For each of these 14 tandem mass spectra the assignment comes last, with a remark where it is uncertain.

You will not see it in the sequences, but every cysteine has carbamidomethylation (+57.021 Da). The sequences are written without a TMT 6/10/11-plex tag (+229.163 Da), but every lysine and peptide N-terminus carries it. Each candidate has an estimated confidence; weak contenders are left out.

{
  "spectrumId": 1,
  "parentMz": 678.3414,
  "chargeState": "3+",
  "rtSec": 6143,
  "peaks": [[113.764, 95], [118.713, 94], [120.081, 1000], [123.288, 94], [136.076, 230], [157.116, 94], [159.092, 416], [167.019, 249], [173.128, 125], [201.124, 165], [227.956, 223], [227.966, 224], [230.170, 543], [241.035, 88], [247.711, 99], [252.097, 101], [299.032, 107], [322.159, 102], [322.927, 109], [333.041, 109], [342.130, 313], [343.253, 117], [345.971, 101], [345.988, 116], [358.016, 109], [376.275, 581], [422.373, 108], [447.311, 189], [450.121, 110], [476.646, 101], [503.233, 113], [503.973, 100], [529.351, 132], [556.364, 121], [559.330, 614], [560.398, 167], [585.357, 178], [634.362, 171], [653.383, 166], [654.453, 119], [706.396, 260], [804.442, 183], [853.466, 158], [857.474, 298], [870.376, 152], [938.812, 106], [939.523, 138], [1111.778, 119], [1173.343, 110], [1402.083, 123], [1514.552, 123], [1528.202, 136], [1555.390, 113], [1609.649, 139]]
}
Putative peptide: unidentified

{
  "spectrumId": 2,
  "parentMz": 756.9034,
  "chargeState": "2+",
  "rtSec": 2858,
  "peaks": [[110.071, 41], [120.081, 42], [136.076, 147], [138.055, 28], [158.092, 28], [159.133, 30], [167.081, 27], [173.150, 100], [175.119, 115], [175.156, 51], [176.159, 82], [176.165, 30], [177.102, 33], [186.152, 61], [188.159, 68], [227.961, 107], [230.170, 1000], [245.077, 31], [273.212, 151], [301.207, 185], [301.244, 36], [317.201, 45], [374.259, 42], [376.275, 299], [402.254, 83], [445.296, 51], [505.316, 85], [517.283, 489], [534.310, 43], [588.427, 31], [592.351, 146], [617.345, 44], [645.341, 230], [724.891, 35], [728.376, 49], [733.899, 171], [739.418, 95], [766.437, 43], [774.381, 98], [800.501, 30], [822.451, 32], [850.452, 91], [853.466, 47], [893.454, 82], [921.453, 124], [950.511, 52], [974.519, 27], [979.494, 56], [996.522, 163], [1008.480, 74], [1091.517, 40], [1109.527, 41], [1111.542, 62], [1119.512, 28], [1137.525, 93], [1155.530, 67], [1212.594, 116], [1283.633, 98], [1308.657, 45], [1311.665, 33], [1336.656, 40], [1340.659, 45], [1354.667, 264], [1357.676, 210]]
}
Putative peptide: no peptide assigned

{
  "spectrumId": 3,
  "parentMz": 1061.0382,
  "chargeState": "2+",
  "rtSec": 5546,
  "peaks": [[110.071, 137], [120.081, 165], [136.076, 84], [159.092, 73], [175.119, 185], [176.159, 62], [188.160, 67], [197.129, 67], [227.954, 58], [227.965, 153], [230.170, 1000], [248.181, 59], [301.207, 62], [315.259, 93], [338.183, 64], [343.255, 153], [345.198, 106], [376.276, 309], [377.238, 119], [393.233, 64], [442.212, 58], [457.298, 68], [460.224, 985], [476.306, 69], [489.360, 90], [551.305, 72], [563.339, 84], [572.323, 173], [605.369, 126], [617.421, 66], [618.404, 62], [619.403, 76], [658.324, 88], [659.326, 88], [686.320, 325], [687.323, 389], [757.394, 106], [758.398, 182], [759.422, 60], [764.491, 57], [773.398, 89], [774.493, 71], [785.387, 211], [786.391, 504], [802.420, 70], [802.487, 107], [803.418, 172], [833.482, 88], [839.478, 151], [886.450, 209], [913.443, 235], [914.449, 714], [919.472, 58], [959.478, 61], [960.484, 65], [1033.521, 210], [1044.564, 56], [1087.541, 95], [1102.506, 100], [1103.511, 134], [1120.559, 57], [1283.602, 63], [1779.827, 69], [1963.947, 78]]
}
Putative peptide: ILYEQCMDLQLFYR 65%; something unlisted 35%
Ion assignments: {"Imm-F": 120.081, "Imm-Y": 136.076, "y1+": 175.119, "cleaved tag": 230.170, "a1+": 315.259, "y2+": 338.183, "b1+": 343.255, "b3+": 619.403, "y10++": 687.323, "y6+": 839.478}

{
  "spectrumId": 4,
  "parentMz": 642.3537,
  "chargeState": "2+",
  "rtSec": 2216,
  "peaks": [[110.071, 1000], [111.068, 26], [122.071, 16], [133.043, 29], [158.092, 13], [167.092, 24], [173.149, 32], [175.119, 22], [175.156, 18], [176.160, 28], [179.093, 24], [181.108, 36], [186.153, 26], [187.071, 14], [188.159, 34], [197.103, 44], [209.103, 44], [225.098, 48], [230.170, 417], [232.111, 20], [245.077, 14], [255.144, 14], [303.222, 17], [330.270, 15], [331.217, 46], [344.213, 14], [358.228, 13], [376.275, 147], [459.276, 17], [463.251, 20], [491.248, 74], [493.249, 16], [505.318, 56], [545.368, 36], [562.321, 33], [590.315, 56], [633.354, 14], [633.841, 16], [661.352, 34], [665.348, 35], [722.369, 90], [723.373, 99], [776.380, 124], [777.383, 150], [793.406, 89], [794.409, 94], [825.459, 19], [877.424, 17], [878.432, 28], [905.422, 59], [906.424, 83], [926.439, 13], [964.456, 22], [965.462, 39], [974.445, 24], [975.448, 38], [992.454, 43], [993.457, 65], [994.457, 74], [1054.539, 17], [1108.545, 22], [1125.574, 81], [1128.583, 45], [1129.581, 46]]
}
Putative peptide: unknown

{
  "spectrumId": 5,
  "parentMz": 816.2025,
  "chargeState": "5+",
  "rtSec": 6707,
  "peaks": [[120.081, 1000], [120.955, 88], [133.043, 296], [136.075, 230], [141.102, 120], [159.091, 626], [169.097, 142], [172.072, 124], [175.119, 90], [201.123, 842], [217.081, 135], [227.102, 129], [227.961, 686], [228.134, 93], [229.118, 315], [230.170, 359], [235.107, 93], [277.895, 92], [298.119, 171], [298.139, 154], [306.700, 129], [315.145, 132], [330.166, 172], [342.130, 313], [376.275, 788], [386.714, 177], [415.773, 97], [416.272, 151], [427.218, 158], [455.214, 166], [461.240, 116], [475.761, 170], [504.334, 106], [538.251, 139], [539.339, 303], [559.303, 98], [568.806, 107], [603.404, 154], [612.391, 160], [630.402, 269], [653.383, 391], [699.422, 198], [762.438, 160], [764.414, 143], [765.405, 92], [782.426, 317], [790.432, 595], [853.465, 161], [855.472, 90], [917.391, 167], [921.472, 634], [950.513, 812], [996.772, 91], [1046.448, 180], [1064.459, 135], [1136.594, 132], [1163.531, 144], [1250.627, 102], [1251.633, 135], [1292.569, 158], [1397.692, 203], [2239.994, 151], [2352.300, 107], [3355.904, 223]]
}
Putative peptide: VSLTCMITDFFPEDITVEWQWNGQPAENYK 90%
Precursor mass error: +0.5 ppm
Ion assignments: {"Imm-F": 120.081, "Imm-C(cam)": 133.043, "Imm-Y": 136.075, "int(PA-CO)": 141.102, "Imm-W": 159.091, "int(PA)": 169.097, "int(NG)": 172.072, "int(SL)": 201.123, "int(TD)": 217.081, "int(PE)": 227.102, "int(DI)": 229.118, "cleaved tag": 230.170, "int(PAE)": 298.139, "int(WQ)": 315.145, "int(ITD)": 330.166, "int(PED)": 342.130, "y1+": 376.275, "b2+": 416.272, "int(PEDI)": 455.214, "y6++": 475.761, "y2+": 539.339, "b4-H2O+": 612.391, "b4+": 630.402, "y3+": 653.383, "a5+": 762.438, "y4-H2O+": 764.414, "y4-NH3+": 765.405, "y4+": 782.426, "b5+": 790.432, "y5+": 853.465, "b6+": 921.472, "y6+": 950.513, "b9+": 1250.627, "b9+ M+1": 1251.633, "b10+": 1397.692}

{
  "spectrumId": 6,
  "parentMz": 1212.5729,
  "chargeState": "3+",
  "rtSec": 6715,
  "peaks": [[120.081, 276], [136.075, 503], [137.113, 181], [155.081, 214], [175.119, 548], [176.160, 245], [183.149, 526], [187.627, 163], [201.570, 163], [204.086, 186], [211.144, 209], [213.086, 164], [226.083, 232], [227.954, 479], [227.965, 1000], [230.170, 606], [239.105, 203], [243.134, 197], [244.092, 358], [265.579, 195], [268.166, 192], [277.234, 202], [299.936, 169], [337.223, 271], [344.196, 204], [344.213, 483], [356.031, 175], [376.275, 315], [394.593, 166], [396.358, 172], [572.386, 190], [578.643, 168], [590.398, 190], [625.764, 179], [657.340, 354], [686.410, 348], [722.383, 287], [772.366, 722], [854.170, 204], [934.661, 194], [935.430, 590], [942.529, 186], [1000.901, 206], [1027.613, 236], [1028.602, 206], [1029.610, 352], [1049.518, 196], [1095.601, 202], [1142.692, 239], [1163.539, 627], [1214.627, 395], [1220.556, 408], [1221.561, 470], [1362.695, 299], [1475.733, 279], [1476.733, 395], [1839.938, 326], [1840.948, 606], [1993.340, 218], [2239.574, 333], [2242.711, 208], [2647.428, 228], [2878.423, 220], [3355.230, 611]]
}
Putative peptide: NPTDDYLDGMMNEAPGPINFTMFLTLFGER 90%
Precursor mass error: -0.5 ppm
Ion assignments: {"Imm-F": 120.081, "Imm-Y": 136.075, "y1+": 175.119, "cleaved tag": 230.170, "int(GPI)": 268.166, "b1+": 344.213, "b4+": 657.340, "y6+": 722.383, "b5+": 772.366, "b6+": 935.430, "b8+": 1163.539, "y10+": 1214.627, "b9+": 1220.556, "b9+ M+1": 1221.561, "y12+": 1475.733, "y12+ M+1": 1476.733, "y16+": 1839.938, "y16+ M+1": 1840.948}

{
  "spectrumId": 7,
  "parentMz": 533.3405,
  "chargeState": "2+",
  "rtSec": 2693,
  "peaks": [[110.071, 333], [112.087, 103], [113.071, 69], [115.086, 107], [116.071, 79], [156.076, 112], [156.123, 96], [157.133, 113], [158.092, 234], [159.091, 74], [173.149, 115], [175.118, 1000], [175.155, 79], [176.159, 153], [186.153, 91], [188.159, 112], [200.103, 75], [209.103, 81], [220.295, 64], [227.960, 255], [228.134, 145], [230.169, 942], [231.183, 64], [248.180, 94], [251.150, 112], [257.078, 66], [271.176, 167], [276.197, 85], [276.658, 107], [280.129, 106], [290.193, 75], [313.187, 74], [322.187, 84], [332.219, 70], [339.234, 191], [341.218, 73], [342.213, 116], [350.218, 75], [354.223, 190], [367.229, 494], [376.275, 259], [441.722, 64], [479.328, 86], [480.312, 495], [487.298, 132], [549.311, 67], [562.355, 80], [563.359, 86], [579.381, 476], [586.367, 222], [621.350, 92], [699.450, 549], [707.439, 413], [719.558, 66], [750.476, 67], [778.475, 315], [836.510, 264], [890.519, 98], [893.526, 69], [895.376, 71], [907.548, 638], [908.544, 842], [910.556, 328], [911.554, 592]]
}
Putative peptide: HLVQALR 85%; something unlisted 15%
Precursor mass error: +0.7 ppm
Ion assignments: {"Imm-H": 110.071, "Imm-R-NH3": 112.087, "y1-NH3+": 158.092, "y1+": 175.118, "int(QA)": 200.103, "int(VQ)": 228.134, "cleaved tag": 230.169, "y2-NH3+": 271.176, "int(QAL)": 313.187, "a1+": 339.234, "int(LVQ)": 341.218, "y3-NH3+": 342.213, "b4++": 354.223, "b1+": 367.229, "b2+": 480.312, "y4+": 487.298, "b3+": 579.381, "y5+": 586.367, "y6+": 699.450, "b4+": 707.439, "a5+": 750.476, "b5+": 778.475}

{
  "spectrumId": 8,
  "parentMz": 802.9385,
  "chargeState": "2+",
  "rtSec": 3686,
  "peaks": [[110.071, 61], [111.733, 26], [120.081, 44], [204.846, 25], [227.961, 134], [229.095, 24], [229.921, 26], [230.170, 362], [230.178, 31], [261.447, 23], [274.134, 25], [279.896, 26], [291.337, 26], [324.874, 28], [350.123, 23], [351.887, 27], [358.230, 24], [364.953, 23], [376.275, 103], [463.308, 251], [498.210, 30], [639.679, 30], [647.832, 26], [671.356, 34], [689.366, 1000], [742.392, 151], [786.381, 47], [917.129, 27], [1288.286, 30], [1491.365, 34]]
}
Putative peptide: no reliable match

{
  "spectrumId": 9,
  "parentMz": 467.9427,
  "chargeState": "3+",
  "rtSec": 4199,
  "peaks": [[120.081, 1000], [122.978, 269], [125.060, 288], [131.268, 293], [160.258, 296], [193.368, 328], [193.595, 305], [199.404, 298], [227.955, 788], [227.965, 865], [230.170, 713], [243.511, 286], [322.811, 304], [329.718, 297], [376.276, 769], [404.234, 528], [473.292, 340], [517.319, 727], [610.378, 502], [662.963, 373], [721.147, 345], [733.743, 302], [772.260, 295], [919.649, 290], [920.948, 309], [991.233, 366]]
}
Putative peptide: unidentified

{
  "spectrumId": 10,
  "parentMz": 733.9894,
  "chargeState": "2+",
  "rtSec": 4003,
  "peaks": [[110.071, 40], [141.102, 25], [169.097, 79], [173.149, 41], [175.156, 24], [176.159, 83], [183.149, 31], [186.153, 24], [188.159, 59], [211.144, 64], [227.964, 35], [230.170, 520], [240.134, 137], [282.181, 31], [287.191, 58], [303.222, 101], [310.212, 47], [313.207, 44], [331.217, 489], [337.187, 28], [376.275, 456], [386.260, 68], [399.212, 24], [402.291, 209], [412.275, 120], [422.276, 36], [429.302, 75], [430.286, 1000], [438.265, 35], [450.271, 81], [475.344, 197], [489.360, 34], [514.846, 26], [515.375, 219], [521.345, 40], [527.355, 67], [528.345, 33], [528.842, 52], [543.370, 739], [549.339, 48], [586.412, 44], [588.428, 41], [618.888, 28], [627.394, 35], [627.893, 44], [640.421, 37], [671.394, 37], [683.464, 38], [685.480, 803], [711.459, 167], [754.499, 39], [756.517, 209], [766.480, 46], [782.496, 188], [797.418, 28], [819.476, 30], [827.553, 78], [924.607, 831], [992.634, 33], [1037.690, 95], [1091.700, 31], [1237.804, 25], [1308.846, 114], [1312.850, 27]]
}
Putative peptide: TVIPAAPLVK 98%
Precursor mass error: +0.3 ppm
Ion assignments: {"int(PA-CO)": 141.102, "int(PA)": 169.097, "int(IP-CO)": 183.149, "int(IP)": 211.144, "cleaved tag": 230.170, "int(PAA)": 240.134, "int(IPA)": 282.181, "a1+": 303.222, "int(VIP)": 310.212, "b1+": 331.217, "int(PAAP)": 337.187, "y1+": 376.275, "a2+": 402.291, "b2-H2O+": 412.275, "b2+": 430.286, "int(PAAPL)": 450.271, "y2+": 475.344, "a3+": 515.375, "b3+": 543.370, "int(PAAPLV)": 549.339, "y3+": 588.428, "b4+": 640.421, "a5+": 683.464, "y4+": 685.480, "b5+": 711.459, "a6+": 754.499, "y5+": 756.517, "b6+": 782.496, "y6+": 827.553, "y7+": 924.607, "b8+": 992.634, "y8+": 1037.690, "b9+": 1091.700}

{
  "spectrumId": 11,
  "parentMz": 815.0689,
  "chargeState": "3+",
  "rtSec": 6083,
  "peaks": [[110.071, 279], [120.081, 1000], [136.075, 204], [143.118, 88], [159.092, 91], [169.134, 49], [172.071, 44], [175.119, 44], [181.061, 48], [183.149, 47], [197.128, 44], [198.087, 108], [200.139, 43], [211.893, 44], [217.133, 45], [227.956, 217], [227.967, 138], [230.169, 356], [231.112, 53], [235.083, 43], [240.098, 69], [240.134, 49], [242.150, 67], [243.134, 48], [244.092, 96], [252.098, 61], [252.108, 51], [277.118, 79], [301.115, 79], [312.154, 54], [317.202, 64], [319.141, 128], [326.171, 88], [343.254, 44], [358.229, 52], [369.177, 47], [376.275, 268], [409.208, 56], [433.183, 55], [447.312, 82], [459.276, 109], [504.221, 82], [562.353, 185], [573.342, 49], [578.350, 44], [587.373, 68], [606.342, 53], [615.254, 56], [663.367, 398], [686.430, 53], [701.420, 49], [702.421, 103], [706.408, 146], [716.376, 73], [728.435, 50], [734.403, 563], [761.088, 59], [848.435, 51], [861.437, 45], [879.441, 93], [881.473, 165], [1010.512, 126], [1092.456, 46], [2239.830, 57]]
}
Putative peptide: unidentified

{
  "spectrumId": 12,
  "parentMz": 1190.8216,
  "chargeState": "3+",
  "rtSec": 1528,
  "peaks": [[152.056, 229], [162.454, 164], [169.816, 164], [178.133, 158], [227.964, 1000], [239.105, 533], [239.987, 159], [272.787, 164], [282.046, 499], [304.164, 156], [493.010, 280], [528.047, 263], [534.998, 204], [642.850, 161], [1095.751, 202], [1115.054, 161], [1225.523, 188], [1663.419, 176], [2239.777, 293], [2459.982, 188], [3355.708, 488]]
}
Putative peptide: no peptide assigned

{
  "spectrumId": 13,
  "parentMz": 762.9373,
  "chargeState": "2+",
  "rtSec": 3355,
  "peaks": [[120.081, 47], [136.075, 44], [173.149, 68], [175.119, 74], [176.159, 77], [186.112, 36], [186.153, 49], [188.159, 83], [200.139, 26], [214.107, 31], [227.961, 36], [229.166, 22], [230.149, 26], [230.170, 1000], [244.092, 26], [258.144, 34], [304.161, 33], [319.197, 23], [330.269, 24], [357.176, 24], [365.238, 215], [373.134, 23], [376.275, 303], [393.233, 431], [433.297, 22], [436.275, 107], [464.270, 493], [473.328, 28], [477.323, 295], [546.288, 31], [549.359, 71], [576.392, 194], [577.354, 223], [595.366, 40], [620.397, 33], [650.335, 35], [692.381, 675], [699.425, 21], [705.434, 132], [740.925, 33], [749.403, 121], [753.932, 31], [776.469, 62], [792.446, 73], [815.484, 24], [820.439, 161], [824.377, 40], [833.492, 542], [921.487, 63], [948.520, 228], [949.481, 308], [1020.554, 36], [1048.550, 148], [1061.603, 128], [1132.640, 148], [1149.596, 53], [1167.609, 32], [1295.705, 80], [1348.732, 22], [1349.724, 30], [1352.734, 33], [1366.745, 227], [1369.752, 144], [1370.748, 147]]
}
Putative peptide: unknown

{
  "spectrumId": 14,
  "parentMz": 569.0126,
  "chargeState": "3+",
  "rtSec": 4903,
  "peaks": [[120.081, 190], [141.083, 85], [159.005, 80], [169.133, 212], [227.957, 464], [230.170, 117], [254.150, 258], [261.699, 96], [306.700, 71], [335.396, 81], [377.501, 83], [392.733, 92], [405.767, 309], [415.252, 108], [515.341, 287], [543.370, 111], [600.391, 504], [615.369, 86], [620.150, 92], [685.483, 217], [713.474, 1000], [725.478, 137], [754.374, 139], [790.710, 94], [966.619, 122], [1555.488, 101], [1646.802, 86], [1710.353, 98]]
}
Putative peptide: TLAPILICSMK 60%; something unlisted 40%
Ion assignments: {"cleaved tag": 230.170, "b3+": 515.341, "b5+": 725.478, "y4+": 754.374}

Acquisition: The sample analysed here came from Drosophila melanogaster. Conditions of this sample: material: embryos; time: 18-24 h after egg laying; extract: anti-HA immunoprecipitation; mixed conditions: BRWD3-HA IP and Oregon-R control IP, 3 replicates each. Protease for the digest: trypsin. How were the spectra acquired? On Orbitrap Fusion, using HCD.